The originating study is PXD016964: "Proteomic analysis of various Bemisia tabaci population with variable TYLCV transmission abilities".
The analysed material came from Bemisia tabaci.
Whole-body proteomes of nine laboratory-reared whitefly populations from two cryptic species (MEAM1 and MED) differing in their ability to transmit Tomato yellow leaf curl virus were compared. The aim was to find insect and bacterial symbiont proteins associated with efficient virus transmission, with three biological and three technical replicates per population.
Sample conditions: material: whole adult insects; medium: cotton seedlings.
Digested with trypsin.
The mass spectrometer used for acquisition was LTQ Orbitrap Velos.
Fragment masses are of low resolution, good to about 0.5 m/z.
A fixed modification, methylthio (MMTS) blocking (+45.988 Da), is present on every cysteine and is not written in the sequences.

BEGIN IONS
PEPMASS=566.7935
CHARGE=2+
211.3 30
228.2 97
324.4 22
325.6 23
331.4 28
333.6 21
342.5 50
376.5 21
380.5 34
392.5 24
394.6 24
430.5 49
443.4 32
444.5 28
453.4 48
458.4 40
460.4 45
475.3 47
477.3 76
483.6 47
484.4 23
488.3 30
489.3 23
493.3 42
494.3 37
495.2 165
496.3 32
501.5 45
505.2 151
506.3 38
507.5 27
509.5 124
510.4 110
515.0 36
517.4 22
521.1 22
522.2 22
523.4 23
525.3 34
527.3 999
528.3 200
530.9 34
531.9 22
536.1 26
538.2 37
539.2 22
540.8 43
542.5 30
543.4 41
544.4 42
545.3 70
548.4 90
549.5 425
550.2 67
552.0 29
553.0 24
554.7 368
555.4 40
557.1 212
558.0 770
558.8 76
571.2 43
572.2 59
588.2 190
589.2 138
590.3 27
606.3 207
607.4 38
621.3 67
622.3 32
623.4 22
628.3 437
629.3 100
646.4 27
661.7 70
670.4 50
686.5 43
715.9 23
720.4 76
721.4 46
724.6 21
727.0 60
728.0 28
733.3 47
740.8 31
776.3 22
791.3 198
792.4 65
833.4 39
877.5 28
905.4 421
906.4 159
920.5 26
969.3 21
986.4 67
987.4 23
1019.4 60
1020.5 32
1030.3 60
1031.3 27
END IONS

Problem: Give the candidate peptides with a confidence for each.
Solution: INNYTPPWK (99%)

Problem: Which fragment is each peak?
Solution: 527.3 y4+, 628.3 y5+, 791.3 y6+, 905.4 y7+, 228.2 b2+, 505.2 b4+, 606.3 b5+, 986.4 b8+, 488.3 b4-NH3+, 588.2 b5-H2O+, 558.0 precursor-H2O++, 506.3 b4+ isotope, 528.3 y4+ isotope, 607.4 b5+ isotope, 629.3 y5+ isotope, 792.4 y6+ isotope, 906.4 y7+ isotope, 987.4 b8+ isotope